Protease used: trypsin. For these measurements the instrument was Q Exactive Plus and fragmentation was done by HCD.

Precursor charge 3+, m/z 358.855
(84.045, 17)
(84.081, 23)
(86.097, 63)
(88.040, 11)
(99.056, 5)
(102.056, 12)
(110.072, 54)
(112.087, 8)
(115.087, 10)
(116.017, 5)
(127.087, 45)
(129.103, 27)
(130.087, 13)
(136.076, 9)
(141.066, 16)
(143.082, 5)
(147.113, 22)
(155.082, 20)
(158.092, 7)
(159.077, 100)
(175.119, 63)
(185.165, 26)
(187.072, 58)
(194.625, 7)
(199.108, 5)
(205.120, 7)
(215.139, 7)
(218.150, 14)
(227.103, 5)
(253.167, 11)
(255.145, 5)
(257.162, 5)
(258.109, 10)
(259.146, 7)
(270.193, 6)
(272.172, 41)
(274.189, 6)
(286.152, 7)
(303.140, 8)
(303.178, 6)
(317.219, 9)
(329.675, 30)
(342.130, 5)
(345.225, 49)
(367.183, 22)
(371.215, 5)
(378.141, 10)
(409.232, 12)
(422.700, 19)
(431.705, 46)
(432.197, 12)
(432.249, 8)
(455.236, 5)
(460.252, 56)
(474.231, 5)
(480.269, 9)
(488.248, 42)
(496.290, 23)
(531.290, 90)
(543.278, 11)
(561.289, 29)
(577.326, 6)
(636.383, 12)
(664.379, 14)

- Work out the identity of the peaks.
  84.045  E-H2O immonium
86.097  L/I immonium
102.056  E immonium
112.087  R-NH3 immonium
158.092  y1-NH3
175.119  y1
185.165  a2
194.625  y3++
259.146  y4++
367.183  y6++
371.215  y3-NH3
422.700  y7-H2O++
431.705  y7++
488.248  y8++

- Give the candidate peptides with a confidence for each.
  #1 VLESEEGRR	99%
Probably co-isolated: DAADAVR, 2+, precursor 359.18. Ions: b2 187.072, b3 258.109, y2 274.189, y3 345.225, y4 460.252, y5 531.290